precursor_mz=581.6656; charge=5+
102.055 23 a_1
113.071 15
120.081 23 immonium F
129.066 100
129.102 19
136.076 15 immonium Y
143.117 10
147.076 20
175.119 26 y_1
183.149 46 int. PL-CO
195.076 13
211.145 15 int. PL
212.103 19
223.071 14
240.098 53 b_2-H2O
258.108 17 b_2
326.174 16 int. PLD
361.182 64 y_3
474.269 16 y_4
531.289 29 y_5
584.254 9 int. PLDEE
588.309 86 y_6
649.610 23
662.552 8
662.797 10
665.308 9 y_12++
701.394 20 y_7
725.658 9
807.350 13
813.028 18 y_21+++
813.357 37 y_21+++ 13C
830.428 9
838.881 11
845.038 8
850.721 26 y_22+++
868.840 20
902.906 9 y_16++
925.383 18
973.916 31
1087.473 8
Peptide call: EQPLDEEMKEAFQNAYLELGGLGER plus a calcium ion in place of two protons (+37.947 Da), site not determined
ID confidence: uncertain
Measured neutral mass: 2903.292 Da

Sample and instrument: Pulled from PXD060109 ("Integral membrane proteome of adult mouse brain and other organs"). Sampled organism(s): Mus musculus. Conditions of this sample: genotype: wild type; material: forebrain; extract: integral membrane fraction (carbonate-extracted); time: adult. The protease here was trypsin.